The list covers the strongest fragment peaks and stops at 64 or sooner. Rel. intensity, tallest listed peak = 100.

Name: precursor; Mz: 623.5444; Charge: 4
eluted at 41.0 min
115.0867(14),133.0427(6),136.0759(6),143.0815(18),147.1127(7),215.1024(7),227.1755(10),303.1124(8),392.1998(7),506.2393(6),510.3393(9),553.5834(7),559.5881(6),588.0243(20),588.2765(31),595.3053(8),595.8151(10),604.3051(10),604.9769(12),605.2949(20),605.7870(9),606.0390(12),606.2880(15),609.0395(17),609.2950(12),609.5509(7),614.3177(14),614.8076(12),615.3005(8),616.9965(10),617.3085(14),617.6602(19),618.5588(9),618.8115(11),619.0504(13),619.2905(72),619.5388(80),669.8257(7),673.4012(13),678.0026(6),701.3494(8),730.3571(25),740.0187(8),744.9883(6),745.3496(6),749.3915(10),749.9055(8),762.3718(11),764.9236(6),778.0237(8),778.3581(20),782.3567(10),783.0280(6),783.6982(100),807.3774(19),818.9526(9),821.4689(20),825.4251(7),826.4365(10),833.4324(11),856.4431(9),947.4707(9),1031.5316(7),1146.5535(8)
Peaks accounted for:
147.1127: y1+ +K
510.3393: y4+ +LHL
673.4012: y5+ +Y
833.4324: y6+ +C[Carbamidomethyl]
947.4707: y7+ +N
762.3718: y11++
701.3494: y16+++
730.3571: y17+++ +S
783.6982: y18+++ +C[Carbamidomethyl]
588.0243: y18++++
807.3774: y19+++ +A
605.7870: y19++++
143.0815: b2+ +AA
303.1124: b3+ +C[Carbamidomethyl]
553.5834: b14+++
782.3567: b19+++
115.0867: a2+
619.0504: prec-H2O++++
619.2905: prec-NH3++++
133.0427: immonium C(cam)
136.0759: immonium Y
588.2765: y18++++ M+1
606.0390: y19++++ M+1
606.2880: y19++++ M+2
619.5388: prec-NH3++++ M+1
Call: AAC[Carbamidomethyl]SAHQNKWGFWNC[Carbamidomethyl]YLHLK - 99%
PTMs: carbamidomethylation on C3 and carbamidomethylation on C15
Chemical formula: C113H159N33O28S2
Calculated monoisotopic mass: 2490.1474 Da
Backbone bonds with an ion: 10 of 19
Neutral mass: 2490.148 Da
Residues the ladder does not order: A5-K9, W10-W13, L17-L19

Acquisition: Conditions of this sample: run type: standard. Fragmentation | HCD. Material: synthetic peptides.